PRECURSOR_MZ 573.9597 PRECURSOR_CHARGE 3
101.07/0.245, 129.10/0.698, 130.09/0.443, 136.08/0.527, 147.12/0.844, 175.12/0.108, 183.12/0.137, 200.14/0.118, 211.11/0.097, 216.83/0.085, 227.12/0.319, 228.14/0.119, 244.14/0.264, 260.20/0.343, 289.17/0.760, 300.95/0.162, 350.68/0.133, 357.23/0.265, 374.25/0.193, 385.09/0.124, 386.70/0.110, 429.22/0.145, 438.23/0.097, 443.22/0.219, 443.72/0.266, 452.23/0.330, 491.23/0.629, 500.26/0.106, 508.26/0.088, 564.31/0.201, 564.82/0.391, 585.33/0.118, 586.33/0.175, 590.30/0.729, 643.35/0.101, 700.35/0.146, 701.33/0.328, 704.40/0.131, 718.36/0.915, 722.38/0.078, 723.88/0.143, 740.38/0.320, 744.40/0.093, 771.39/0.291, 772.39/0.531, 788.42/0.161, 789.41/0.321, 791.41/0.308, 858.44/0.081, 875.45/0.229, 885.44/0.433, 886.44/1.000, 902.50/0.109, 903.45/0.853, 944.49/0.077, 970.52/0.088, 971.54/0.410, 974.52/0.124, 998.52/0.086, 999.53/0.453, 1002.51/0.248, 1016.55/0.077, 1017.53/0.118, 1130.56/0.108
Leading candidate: DGTVRPNYVQVSDNR
ID confidence: very strong, 99%
Alternative assignments: nothing close
PTMs: none
Molecular formula: C71H114N24O26
Calculated mass: 1718.8336 Da
Intensity explained: 41%
From protein: WxL domain-containing protein (CKN69_03075, A0A2R8A4H6)
Protein's organism: Carnobacterium divergens
Measured neutral mass: 1718.857 Da
Order not shown by the fragments: D1-T3, V4-N7, S12-D13
Fragment annotation:
101.07/0.245 <immonium Q>, 129.10/0.698 <unassigned>, 130.09/0.443 <unassigned>, 136.08/0.527 <immonium Y>, 147.12/0.844 <unassigned>, 175.12/0.108 <y1>, 183.12/0.137 <unassigned>, 200.14/0.118 <unassigned>, 211.11/0.097 <unassigned>, 216.83/0.085 <unassigned>, 227.12/0.319 <unassigned>, 228.14/0.119 <unassigned>, 244.14/0.264 <unassigned>, 260.20/0.343 <unassigned>, 289.17/0.760 <y2>, 300.95/0.162 <unassigned>, 350.68/0.133 <y6-H2O²⁺>, 357.23/0.265 <unassigned>, 374.25/0.193 <unassigned>, 385.09/0.124 <unassigned>, 386.70/0.110 <unassigned>, 429.22/0.145 <unassigned>, 438.23/0.097 <unassigned>, 443.22/0.219 <b8-H2O²⁺>, 443.72/0.266 <unassigned>, 452.23/0.330 <b8²⁺>, 491.23/0.629 <y4>, 500.26/0.106 <unassigned>, 508.26/0.088 <unassigned>, 564.31/0.201 <unassigned>, 564.82/0.391 <unassigned>, 585.33/0.118 <unassigned>, 586.33/0.175 <unassigned>, 590.30/0.729 <y5>, 643.35/0.101 <unassigned>, 700.35/0.146 <y6-H2O>, 701.33/0.328 <y6-NH3>, 704.40/0.131 <unassigned>, 718.36/0.915 <y6>, 722.38/0.078 <unassigned>, 723.88/0.143 <y12²⁺>, 740.38/0.320 <b7>, 744.40/0.093 <unassigned>, 771.39/0.291 <unassigned>, 772.39/0.531 <unassigned>, 788.42/0.161 <unassigned>, 789.41/0.321 <unassigned>, 791.41/0.308 <unassigned>, 858.44/0.081 <unassigned>, 875.45/0.229 <a8>, 885.44/0.433 <b8-H2O>, 886.44/1.000 <unassigned>, 902.50/0.109 <unassigned>, 903.45/0.853 <b8>, 944.49/0.077 <unassigned>, 970.52/0.088 <unassigned>, 971.54/0.410 <unassigned>, 974.52/0.124 <a9>, 998.52/0.086 <unassigned>, 999.53/0.453 <unassigned>, 1002.51/0.248 <b9>, 1016.55/0.077 <unassigned>, 1017.53/0.118 <unassigned>, 1130.56/0.108 <unassigned>
Another precursor seems to contribute: SRIPMGENLK [z=2] - y1 at 147.12, b2 at 244.14, y2 at 260.20, b3 at 357.23, y3 at 374.25, b5 at 585.33, b7 at 771.39, b9 at 998.52

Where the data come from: Sample details: material: bacterial cells; medium: meat simulation medium; time: exponential growth phase. Proteolysis was carried out with trypsin. Spectra were recorded on Q Exactive HF-X using HCD fragmentation.